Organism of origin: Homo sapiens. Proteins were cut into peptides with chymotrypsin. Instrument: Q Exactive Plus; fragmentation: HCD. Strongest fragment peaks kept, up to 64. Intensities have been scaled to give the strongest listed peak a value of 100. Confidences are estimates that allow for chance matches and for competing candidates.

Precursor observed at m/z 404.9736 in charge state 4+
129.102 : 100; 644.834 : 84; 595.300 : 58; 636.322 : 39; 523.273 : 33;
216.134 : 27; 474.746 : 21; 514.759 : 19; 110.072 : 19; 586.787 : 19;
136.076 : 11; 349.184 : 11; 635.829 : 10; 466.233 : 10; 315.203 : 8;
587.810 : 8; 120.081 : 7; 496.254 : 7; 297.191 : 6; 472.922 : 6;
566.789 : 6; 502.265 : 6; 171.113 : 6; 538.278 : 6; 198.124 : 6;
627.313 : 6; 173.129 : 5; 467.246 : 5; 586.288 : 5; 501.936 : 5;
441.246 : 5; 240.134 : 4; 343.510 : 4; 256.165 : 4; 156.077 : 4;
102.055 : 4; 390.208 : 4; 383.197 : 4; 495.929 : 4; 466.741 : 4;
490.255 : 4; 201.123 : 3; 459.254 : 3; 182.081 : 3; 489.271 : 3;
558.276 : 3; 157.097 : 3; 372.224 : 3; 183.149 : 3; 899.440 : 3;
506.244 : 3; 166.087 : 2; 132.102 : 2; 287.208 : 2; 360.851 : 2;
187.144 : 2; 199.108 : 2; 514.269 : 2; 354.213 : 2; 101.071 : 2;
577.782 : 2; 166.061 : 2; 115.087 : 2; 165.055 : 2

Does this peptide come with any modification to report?
No, there is none to report.

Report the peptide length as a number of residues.
Residue count: 15.

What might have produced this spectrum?
LSKVGSPSSRIDRTN
Match probability: 0.99

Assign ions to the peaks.
129.102: VG-CO internal, 157.097: VG internal, 173.129: a2, 198.124: SK-H2O internal, 201.123: b2, 216.134: SK internal, 297.191: SKV-H2O internal, 315.203: SKV internal, 349.184: y9^3, 372.224: SKVG internal, 390.208: y3, 466.233: y8-NH3^2, 472.922: y13^3, 474.746: y8^2, 501.936: y14^3, 514.269: y9-H2O^2, 514.759: y9-NH3^2, 523.273: y9^2, 558.276: y10-NH3^2, 566.789: y10^2, 586.288: y11-H2O^2, 586.787: y11-NH3^2, 595.300: y11^2, 635.829: y12-H2O^2, 636.322: y12-NH3^2, 644.834: y12^2

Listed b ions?
b2.

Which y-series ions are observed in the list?
y3, y8, y9, y10, y11, y12, y13 and y14.

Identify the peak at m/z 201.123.
The annotation at m/z 201.123 is b2, which stands for the first 2 residues (LS), charge 1+.

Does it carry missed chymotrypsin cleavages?
1 missed: after L1.